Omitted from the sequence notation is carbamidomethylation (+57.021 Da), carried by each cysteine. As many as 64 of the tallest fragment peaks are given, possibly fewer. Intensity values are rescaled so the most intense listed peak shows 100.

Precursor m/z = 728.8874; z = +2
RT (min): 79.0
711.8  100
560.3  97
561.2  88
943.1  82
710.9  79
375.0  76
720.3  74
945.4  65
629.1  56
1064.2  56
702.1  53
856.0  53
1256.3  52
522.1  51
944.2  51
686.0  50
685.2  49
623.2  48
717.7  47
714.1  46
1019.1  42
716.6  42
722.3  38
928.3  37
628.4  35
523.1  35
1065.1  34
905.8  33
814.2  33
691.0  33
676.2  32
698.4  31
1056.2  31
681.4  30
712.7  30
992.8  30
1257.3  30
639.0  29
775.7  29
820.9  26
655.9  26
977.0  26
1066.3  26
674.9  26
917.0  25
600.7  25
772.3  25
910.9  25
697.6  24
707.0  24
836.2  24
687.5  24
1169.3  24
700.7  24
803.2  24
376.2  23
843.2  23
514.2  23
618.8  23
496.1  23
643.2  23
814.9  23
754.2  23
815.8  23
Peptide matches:
* TVSLLEEYFSIR | 0.99
Modified residues: none | Calculated mass: 1455.7609 Da | Precursor mass error: -0.5 ppm | Share of listed intensity explained: 23% | Backbone bonds with an ion: 6 of 11
Identified fragments: 375.0 y3 | 522.1 y4 | 685.2 y5 | 814.2 y6 | 943.1 y7 | 1256.3 y10 | 514.2 b5 | 643.2 b6 | 772.3 b7 | 496.1 b5-H2O | 754.2 b7-H2O | 1169.3 b10 or y9 | 376.2 y3 M+1 | 944.2 y7 M+1 | 1257.3 y10 M+1

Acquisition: Proteolytic enzyme: trypsin. The fragments were produced by CID. Fragment masses are of low resolution, good to about 0.5 m/z.